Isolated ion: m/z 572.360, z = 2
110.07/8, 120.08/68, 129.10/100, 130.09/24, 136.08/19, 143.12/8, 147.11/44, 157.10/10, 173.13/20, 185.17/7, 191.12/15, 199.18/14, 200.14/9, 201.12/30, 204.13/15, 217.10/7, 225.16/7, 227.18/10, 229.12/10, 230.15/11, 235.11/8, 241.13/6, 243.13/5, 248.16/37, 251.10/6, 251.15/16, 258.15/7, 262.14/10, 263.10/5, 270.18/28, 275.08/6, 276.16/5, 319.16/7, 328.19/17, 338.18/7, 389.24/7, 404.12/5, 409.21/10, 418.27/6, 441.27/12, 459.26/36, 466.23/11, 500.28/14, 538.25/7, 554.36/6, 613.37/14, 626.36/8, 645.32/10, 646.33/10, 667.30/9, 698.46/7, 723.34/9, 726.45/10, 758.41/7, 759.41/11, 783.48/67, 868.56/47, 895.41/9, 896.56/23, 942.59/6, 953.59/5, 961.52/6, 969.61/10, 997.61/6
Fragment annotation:
y1	147.11
y2	248.16
y4	418.27
b4	500.28
b5	613.37
b6	726.45
b7	783.48
b8	896.56
b9	997.61
y1-H2O	129.10
y1-NH3	130.09
y2-H2O	230.15
b2-NH3	241.13
a6	698.46
a8	868.56
a9	969.61
Peptide call: TRLEILGITK
Match confidence: 0.99
Modifications: none
Molecular formula: C51H94N14O15
Calculated mass: 1142.7023 Da
Bonds covered: 6 of 9
Stretches of unproven order: T1-E4
Another precursor seems to contribute: GVLLLGEPGTGK, 2+, precursor 570.83. Ions: b2 157.10, y2 204.13, b3 270.18, y5 459.26, y7 645.32, y8 758.41

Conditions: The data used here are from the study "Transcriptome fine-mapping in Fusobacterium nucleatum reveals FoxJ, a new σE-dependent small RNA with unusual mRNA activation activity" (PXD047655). The origin of the sample is Fusobacterium nucleatum subsp. nucleatum ATCC 23726. Sample details: strain: ATCC 23726; material: cells; genome: NZ_CP028109.1. Proteins were proteolysed with trypsin. The peptide ions were fragmented by HCD; the mass spectrometer was Orbitrap Fusion.